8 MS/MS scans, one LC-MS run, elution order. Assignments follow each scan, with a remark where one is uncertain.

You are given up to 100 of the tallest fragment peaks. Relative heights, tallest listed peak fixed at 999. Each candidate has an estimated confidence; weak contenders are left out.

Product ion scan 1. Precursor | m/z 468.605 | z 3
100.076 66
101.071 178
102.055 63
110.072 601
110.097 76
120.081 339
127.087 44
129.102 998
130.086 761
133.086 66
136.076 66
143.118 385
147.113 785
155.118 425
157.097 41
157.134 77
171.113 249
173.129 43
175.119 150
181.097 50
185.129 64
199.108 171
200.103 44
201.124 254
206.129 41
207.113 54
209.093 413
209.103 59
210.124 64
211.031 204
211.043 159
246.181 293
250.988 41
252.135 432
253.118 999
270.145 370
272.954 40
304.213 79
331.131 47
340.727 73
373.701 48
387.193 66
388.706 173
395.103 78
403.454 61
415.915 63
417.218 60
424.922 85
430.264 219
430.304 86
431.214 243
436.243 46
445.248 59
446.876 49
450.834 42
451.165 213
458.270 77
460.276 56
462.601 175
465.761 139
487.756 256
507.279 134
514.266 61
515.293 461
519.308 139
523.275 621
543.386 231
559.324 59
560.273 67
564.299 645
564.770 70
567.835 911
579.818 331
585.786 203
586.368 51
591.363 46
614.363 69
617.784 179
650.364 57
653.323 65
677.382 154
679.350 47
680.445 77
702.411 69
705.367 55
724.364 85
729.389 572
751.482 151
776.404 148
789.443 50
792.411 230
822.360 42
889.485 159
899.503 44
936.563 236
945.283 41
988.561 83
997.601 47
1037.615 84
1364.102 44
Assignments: 253.118 b2-NH3, 129.102 y1-H2O, 567.835 y11++, 147.113 y1, 130.086 y1-NH3, 523.275 b10++, 110.072 imm H, 252.135 b2-H2O, 270.145 b2, 579.818 b11++, 246.181 y2, 487.756 b9++, 171.113 internal-PT-CO, 431.214 b8++, 936.563 y9, 543.386 y5, 101.071 imm Q, 462.601 parent-H2O+++, 199.108 internal-PT, 751.482 y7, 519.308 y10++, 430.304 y4, 724.364 b7, 1037.615 y10, 680.445 y6, 157.134 internal-LA-CO, 340.727 y6++, 653.323 b6, 185.129 internal-LA, 514.266 b10-H2O++, 559.324 y11-NH3++, 209.103 internal-AH, 460.276 y9-NH3++, 181.097 internal-PT-H2O, 200.103 internal-QA
Likeliest peptide: [Delta:H(2)C(2)]-DKPTGQAHLALVK
Match confidence: fairly high

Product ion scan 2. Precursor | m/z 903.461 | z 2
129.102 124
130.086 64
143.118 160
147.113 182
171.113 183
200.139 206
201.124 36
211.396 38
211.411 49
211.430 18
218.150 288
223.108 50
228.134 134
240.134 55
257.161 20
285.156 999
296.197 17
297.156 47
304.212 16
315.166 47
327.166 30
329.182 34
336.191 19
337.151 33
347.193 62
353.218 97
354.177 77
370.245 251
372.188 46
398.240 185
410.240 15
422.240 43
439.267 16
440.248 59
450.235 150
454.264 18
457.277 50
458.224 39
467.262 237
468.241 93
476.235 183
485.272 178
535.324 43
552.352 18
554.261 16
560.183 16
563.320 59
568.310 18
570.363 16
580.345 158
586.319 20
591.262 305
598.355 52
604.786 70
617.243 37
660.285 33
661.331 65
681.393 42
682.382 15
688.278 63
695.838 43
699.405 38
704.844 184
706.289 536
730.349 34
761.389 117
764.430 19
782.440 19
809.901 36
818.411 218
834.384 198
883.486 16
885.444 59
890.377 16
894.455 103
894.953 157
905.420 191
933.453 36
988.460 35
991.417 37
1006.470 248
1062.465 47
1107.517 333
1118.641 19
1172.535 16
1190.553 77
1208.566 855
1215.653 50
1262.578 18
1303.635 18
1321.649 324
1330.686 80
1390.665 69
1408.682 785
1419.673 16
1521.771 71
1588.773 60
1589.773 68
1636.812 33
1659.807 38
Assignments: 285.156 b3, 1208.566 y11, 1408.682 y13, 706.289 y6, 1107.517 y10, 1321.649 y12, 591.262 y5, 218.150 y2, 370.245 a4, 1006.470 y9, 467.262 b5-H2O, 818.411 y15++, 200.139 y2-H2O, 834.384 y7, 905.420 y8, 398.240 b4, 704.844 y13++, 476.235 y4, 171.113 b2, 147.113 y1, 485.272 b5, 143.118 a2, 580.345 b6-H2O, 894.953 parent-NH3++, 228.134 internal-LN, 129.102 y1-H2O, 761.389 y14++, 894.455 parent-H2O++, 468.241 b5-NH3, 1330.686 b13, 1190.553 y11-H2O, 1521.771 y14, 604.786 y11++, 1390.665 y13-H2O, 1589.773 b15 isotope, 661.331 y12++, 130.086 y1-NH3, 688.278 y6-H2O, 347.193 y3, 1588.773 b15, 598.355 b6, 457.277 a5, 1215.653 b12, 297.156 internal-NIS-H2O, 315.166 internal-NIS, 695.838 y13-H2O++, 681.393 b7-H2O, 458.224 y4-H2O, 1659.807 b16, 699.405 b7, 809.901 y15-NH3++, 201.124 y2-NH3, 988.460 y9-H2O, 329.182 y3-H2O, 257.161 a3, 782.440 b8-H2O, 1303.635 y12-H2O, 570.363 a6, 883.486 b9-H2O, 554.261 y10++, 682.382 b7-NH3
Likeliest peptide: GLNISITTTAKN[Deamidated]DEEAK
Match confidence: high

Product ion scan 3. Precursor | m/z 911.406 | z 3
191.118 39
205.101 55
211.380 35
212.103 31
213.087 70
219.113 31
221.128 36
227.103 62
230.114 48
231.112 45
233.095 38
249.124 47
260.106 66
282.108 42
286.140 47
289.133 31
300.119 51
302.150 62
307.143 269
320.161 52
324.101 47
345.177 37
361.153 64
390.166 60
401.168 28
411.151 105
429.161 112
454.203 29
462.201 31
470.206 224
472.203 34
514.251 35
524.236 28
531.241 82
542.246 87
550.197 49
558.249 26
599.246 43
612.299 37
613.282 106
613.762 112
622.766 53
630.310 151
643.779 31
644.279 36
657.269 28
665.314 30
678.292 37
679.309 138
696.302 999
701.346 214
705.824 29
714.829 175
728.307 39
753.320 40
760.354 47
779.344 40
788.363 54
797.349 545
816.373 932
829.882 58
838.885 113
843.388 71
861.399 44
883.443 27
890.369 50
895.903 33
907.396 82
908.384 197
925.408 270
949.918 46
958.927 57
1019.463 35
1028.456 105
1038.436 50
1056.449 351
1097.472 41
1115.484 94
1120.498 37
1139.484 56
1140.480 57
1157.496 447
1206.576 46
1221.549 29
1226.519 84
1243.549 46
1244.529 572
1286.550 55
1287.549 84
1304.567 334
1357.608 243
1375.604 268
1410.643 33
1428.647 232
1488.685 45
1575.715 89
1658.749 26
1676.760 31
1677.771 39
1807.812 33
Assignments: 696.302 y5, 816.373 b8, 1244.529 b12, 797.349 y6, 1157.496 y9, 1056.449 y8, 1304.567 y10, 925.408 y7, 307.143 y2, 1375.604 y11, 1357.608 b13, 1428.647 b14, 470.206 y3, 701.346 b7, 908.384 y7-NH3, 714.829 b14++, 630.310 b6, 679.309 b13++, 838.885 b16++, 613.762 b12-H2O++, 429.161 internal-PN[Deamidated]SE, 613.282 b6-NH3, 1028.456 b10, 1115.484 b11, 1575.715 b15, 542.246 internal-PN[Deamidated]SEI, 1287.549 y10-NH3, 1226.519 b12-H2O, 531.241 b5, 907.396 y7-H2O, 213.087 internal-DP, 260.106 internal-MQ, 361.153 internal-TMQ, 302.150 internal-AFT-H2O, 227.103 internal-PE, 390.166 internal-PEY, 829.882 b16-H2O++, 1140.480 y9-H2O isotope, 958.927 y16++, 1139.484 y9-H2O, 1286.550 y10-H2O, 205.101 internal-TM-CO, 788.363 b15++, 622.766 b12++, 320.161 internal-AFT, 300.119 internal-PN[Deamidated]S, 1038.436 y8-H2O, 550.197 internal-PEYC[Carbamidomethyl], 230.114 internal-QT, 249.124 internal-FT, 286.140 internal-GEV, 324.101 internal-YC[Carbamidomethyl], 949.918 y16-H2O++, 231.112 internal-FT-H2O, 1488.685 y12, 599.246 y4, 282.108 internal-PN[Deamidated]S-H2O, 1097.472 b11-H2O, 779.344 y6-H2O, 191.118 internal-AF-CO, 1677.771 b16 isotope, 233.095 internal-TM, 345.177 b3, 612.299 b6-H2O, 678.292 y5-H2O, 644.279 y10-NH3++, 221.128 internal-FT-CO, 1410.643 b14-H2O, 1807.812 b17, 1676.760 b16, 212.103 internal-QT-H2O, 462.201 internal-TMQT, 219.113 internal-AF, 643.779 y10-H2O++, 289.133 y2-H2O, 705.824 b14-H2O++, 454.203 y7-H2O++, 401.168 internal-DGEV, 1658.749 b16-H2O, 558.249 b11++
Likeliest peptide: KTDGEVADPN[Deamidated]SEIAFTMQTPEYC[Carbamidomethyl]K
Match confidence: fairly high

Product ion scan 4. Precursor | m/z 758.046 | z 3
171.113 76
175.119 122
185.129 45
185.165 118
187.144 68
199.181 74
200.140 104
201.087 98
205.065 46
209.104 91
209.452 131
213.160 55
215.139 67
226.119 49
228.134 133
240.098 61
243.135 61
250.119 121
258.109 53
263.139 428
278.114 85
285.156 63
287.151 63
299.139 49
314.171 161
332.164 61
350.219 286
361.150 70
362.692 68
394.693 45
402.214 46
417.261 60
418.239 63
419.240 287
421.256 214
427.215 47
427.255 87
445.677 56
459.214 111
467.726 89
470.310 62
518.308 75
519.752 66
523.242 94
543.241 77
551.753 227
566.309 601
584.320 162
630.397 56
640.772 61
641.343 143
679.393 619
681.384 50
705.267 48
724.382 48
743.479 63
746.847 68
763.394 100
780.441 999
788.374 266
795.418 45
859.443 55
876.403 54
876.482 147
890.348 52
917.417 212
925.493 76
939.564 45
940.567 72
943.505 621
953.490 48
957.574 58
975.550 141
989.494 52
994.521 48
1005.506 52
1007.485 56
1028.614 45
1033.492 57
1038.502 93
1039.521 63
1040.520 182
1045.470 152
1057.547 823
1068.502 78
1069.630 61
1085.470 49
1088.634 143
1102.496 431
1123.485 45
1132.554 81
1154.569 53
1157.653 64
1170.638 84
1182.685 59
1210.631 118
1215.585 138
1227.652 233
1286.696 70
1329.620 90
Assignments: 780.441 y6, 1057.547 y8, 943.505 y7, 679.393 y5, 566.309 y4, 1102.496 b10, 263.139 y2, 419.240 y3, 350.219 b3, 788.374 b7, 1227.652 y10, 551.753 b10++, 421.256 b4, 917.417 b8, 1040.520 y8-NH3, 584.320 b5, 1045.470 b9, 641.343 b6, 1215.585 b11, 228.134 internal-LN, 250.119 internal-NY-CO, 185.165 a2, 1210.631 y10-NH3, 459.214 b8++, 200.140 internal-LN-CO, 523.242 b9++, 1038.502 b10-CH4SO, 209.104 internal-HA, 1329.620 b12, 278.114 internal-NY, 1170.638 y9, 543.241 b10-NH3++, 171.113 internal-GL, 925.493 y7-H2O, 518.308 internal-TLFR, 187.144 internal-TL-CO, 746.847 b13++, 215.139 internal-TL, 285.156 internal-GLN, 240.098 internal-EQ-H2O, 417.261 internal-LFR, 213.160 b2, 258.109 internal-EQ, 1005.506 b17++, 1085.470 b10-NH3, 724.382 b7-CH4SO, 402.214 y3-NH3, 205.065 internal-GM[Oxidation], 394.693 b7++
Likeliest peptide: VIHAYGM[Oxidation]EQGLNYTLFRPF
Match confidence: high

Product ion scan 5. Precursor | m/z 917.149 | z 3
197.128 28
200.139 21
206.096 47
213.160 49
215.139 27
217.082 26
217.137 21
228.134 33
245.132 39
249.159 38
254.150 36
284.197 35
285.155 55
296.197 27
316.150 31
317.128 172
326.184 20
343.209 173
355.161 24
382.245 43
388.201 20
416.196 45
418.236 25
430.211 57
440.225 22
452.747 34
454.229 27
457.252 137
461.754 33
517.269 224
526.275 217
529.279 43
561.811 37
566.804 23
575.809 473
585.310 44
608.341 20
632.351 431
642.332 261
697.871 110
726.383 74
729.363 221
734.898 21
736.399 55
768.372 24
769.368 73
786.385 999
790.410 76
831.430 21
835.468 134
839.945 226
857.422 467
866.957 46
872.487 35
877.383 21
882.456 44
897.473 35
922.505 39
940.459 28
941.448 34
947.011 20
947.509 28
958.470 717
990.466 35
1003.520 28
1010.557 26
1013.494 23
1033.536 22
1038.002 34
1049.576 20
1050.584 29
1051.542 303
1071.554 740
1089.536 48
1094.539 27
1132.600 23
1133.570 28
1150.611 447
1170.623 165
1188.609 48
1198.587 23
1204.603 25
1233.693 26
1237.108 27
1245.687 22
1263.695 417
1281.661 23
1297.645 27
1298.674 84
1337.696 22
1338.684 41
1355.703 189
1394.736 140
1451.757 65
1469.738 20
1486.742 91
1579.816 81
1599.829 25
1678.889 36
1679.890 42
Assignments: 786.385 y8, 1071.554 y11, 958.470 y10, 575.809 b11++, 857.422 y9, 1150.611 b11, 632.351 b12++, 1263.695 b12, 1051.542 b10, 642.332 y6, 839.945 b16++, 517.269 b10-H2O++, 729.363 y7, 526.275 b10++, 1355.703 y14, 343.209 y3, 317.128 internal-MGQ, 1170.623 y12, 1394.736 b13, 457.252 y4, 835.468 b8, 697.871 b13++, 1486.742 y15, 1298.674 y13, 1579.816 b15, 790.410 b15++, 726.383 b14++, 1451.757 b14, 430.211 internal-IMGQ, 736.399 b7, 285.155 internal-GQV, 213.160 internal-VI, 416.196 internal-MGQV, 585.310 y5, 382.245 b4, 1679.890 b16 isotope, 1338.684 y14-NH3, 245.132 internal-IM, 922.505 b9, 1678.889 b16, 254.150 b3, 452.747 b9-H2O++, 941.448 y10-NH3, 461.754 b9++, 228.134 internal-QV, 316.150 internal-VSE, 947.509 b18++ isotope, 940.459 y10-H2O, 197.128 internal-LT-H2O, 215.139 internal-LT, 454.229 internal-PEQV, 217.082 internal-SE, 418.236 b8++, 1599.829 y16, 355.161 internal-PEQ, 768.372 y8-H2O, 1132.600 b11-H2O, 1281.661 y13-NH3, 566.804 b11-H2O++, 1033.536 b10-H2O, 1245.687 b12-H2O, 440.225 y4-NH3, 1337.696 y14-H2O, 217.137 internal-IM-CO, 831.430 b16-NH3++, 200.139 internal-QV-CO, 608.341 b6, 947.011 b18++, 326.184 y3-NH3
Likeliest peptide: [Delta:H(2)C(2)]-AGVKPEQVSEVIMGQVLTAGSGQNPAR
Match confidence: very low

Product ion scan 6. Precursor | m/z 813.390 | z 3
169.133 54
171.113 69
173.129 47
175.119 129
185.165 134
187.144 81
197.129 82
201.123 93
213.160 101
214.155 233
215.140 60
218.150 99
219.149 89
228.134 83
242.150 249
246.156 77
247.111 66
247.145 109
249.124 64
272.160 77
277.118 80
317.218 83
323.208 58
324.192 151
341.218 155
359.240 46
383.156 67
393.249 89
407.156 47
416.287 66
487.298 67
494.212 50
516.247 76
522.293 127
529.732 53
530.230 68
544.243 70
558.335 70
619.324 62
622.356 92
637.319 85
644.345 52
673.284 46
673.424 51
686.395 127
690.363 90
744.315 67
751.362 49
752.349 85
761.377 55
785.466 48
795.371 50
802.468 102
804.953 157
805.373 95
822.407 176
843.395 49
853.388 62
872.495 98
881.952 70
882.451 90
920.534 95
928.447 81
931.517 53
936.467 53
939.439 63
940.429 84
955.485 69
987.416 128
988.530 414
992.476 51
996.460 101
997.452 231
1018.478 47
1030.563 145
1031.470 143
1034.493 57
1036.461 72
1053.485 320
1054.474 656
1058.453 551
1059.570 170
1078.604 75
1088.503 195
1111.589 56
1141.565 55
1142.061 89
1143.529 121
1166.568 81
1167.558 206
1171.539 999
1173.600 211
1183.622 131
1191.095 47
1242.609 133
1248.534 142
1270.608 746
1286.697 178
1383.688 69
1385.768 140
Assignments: 1088.503 y10, 1248.534 y11, 175.119 y1, 247.145 b2, 690.363 y6, 219.149 a2, 246.156 y2, 516.247 y9++, 619.324 y5, 359.240 y3
Likeliest peptide: FVVPIM[Oxidation]ADEAVC[Carbamidomethyl]GPEDAMELAR at M+2
Match confidence: fairly high

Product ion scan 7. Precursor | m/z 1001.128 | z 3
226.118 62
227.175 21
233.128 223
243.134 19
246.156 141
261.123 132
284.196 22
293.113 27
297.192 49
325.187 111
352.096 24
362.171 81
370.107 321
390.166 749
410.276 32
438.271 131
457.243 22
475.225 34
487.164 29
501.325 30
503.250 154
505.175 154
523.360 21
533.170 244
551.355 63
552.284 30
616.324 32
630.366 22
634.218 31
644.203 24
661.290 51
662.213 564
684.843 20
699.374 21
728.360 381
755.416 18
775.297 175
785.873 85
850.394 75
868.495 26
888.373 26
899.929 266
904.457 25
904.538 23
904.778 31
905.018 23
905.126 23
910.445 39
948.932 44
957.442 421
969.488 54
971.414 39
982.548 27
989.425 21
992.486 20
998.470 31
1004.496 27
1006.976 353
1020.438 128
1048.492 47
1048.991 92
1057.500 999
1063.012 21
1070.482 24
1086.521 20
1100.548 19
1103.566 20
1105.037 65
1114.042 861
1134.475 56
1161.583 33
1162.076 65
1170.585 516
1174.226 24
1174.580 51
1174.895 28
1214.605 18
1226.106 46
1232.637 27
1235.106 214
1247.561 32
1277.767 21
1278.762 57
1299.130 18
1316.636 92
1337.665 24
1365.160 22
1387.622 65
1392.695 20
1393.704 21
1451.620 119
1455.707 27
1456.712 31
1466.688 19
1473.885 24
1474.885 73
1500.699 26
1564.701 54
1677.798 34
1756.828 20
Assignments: 1057.500 y19++, 1114.042 y20++, 390.166 internal-EPY, 662.213 b5, 1170.585 y21++, 957.442 y17++, 728.360 y13++, 1006.976 y18++, 370.107 b3, 899.929 y16++, 533.170 b4, 233.128 internal-PY-CO, 1235.106 y22++, 775.297 b6, 503.250 internal-PYEL, 505.175 a4, 261.123 internal-PY, 1048.991 y19-NH3++, 1316.636 y23++, 785.873 y14++, 850.394 y15++, 1162.076 y21-NH3++, 1105.037 y20-H2O++, 1048.492 y19-H2O++, 1226.106 y22-H2O++, 948.932 y17-NH3++, 971.414 b8-H2O, 910.445 y24+++, 1161.583 y21-H2O++, 634.218 a5, 998.470 y18-NH3++, 1456.712 y13 isotope, 552.284 y10++, 501.325 y4, 293.113 internal-YE, 1455.707 y13, 888.373 b7, 644.203 b5-H2O, 1070.482 b9-H2O, 352.096 b3-H2O, 1365.160 y24++, 630.366 y5, 989.425 b8, 227.175 internal-LL, 1103.566 y10, 684.843 y12++, 243.134 internal-EL, 1214.605 y11-NH3
Likeliest peptide: C[Pyro-carbamidomethyl]EPYELLTVDVEDSHQGGVMEELGRR
Match confidence: medium

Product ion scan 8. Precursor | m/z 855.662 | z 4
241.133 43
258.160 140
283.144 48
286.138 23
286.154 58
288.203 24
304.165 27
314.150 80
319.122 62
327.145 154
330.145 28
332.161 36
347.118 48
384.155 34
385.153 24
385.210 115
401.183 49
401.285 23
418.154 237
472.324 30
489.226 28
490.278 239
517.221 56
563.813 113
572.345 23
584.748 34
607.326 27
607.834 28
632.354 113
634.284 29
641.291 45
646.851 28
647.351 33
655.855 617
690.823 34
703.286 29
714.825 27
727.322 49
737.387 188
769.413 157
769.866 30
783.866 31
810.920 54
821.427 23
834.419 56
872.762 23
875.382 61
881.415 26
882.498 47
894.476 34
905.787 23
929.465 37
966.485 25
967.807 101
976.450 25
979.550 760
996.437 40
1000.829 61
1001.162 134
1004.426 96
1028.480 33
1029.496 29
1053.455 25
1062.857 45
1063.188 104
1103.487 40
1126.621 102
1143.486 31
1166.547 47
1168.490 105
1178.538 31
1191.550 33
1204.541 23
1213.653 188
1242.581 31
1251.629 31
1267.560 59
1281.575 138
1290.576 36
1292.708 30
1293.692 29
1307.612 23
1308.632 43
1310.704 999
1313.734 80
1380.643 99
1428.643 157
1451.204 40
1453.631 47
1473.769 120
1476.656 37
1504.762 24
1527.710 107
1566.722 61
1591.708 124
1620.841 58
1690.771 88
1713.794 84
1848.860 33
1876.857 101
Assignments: 1310.704 y11, 979.550 y8, 655.855 y11++, 490.278 y8++, 418.154 b3, 1213.653 y10, 737.387 y12++, 769.413 y6, 258.160 internal-WV-CO, 1001.162 y25+++ isotope, 1473.769 y12, 385.210 y6++, 563.813 y9++, 632.354 y5, 1063.188 y26+++ isotope, 1126.621 y9, 967.807 y24+++, 314.150 internal-PSF-H2O, 319.122 internal-C[Carbamidomethyl]W-CO, 1000.829 y25+++, 286.154 internal-WV, 1620.841 y13, 517.221 b4, 834.419 y20+++, 810.920 y13++, 401.183 internal-WVD, 347.118 internal-C[Carbamidomethyl]W, 882.498 y7, 1062.857 y26+++, 1308.632 y21++, 1451.204 y24++, 929.465 y23+++, 332.161 internal-PSF, 647.351 y11-H2O++ isotope, 472.324 y4, 703.286 b6, 646.851 y11-H2O++, 489.226 a4, 607.326 y10++, 288.203 y2, 872.762 y21+++, 905.787 y22+++, 286.138 internal-VDA, 401.285 y3
Likeliest peptide: AC[Carbamidomethyl]WVDAVDFRGDEYLFYPSFPIHC[Carbamidomethyl]ALIR at M+2
Match confidence: high

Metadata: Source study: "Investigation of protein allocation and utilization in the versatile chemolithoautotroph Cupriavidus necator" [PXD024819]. Organism of origin: Cupriavidus necator H16. The sample: strain: H16 (DSM 428); genome: GCA_000009285.2; material: whole cells; setting: chemostat steady state; medium: minimal medium, ammonium limitation (fructose carbon source); dilution rate: 0.20 per hour. Proteolytic enzyme: trypsin. Peptides were fragmented with HCD and the spectra were recorded on Q Exactive HF.